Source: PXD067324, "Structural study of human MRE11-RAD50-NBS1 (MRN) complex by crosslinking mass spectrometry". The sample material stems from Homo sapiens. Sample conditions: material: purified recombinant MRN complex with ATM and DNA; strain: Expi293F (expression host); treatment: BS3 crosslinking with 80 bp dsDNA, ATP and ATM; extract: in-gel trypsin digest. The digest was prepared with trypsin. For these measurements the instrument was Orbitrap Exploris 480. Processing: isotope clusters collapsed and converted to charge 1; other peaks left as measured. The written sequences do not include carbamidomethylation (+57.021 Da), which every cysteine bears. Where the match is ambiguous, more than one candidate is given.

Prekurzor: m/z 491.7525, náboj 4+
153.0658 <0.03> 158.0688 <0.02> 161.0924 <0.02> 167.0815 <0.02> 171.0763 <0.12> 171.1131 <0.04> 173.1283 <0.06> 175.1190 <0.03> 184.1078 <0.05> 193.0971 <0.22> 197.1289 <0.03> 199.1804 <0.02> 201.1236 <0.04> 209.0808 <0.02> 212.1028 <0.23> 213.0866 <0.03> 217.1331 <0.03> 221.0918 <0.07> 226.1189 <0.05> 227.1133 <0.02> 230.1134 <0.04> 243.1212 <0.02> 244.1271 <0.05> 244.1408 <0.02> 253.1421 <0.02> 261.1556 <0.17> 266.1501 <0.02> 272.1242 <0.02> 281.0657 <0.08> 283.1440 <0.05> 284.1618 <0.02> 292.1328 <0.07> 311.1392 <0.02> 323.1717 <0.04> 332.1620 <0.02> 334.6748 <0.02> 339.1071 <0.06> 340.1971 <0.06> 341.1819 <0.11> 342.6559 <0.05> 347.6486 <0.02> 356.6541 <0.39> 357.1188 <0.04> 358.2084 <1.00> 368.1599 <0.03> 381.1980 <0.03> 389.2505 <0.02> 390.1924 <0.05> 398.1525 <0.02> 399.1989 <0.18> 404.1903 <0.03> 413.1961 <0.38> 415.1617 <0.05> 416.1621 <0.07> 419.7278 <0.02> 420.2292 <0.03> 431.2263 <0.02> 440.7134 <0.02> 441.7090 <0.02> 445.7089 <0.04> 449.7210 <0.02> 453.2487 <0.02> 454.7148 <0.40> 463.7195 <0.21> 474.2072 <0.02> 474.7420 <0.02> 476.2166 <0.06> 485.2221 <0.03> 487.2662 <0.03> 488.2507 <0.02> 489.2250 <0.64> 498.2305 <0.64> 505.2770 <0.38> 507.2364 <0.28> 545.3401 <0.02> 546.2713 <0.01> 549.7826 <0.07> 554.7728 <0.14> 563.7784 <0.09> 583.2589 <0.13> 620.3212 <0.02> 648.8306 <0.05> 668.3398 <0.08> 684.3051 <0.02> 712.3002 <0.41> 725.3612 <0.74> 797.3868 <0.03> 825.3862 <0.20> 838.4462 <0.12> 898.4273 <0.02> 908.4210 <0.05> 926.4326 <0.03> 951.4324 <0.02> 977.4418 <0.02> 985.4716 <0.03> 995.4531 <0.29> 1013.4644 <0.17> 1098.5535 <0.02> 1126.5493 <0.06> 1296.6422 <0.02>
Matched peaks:
- y3, 358.2084
- y6, 725.3612
- b9-H2O++, 498.2305
- b6, 712.3002
- b8-H2O++, 454.7148
- b6++, 356.6541
- y4, 505.2770
- b7++, 413.1961
- b9-H2O, 995.4531
- b9++, 507.2364
- internal PN, 212.1028
- internal GY-CO, 193.0971
- b8++, 463.7195
- b7, 825.3862
- y2, 261.1556
- b9, 1013.4644
- b10-H2O++, 554.7728
- b5, 583.2589
- y7, 838.4462
- y3-NH3, 341.1819
- b10++, 563.7784
- y5, 668.3398
- internal GY, 221.0918
- b5++, 292.1328
- y3-H2O, 340.1971
- b10, 1126.5493
- internal SL-CO, 173.1283
- b8-H2O, 908.4210
- internal YF-CO, 283.1440
- b12++, 648.8306
- y2-NH3, 244.1271
- internal PN-CO, 184.1078
- internal LG, 171.1131
- internal SL, 201.1236
- b8, 926.4326
- internal GYF, 368.1599
- y4-H2O, 487.2662
- b7-H2O++, 404.1903
- a7, 797.3868
- a9, 985.4716
- b3, 381.1980
- y7++, 419.7278
- internal YF, 311.1392
- y4-NH3, 488.2507
- a6, 684.3051
- b2, 244.1408
- y4++, 253.1421
- y5++, 334.6748
- b11++, 620.3212
- b2-NH3, 227.1133
- a10, 1098.5535
- b6-H2O++, 347.6486
Peptide candidates: {"SRHSDELTSLLGYFPNK": "99%"}
Mods: none
Molecular formula: C87H134N24O28
Calculated monoisotopic mass: 1962.9799 Da
Precursor error: +0.5 ppm
Taxon: Homo sapiens
Neutral mass: 1962.981 Da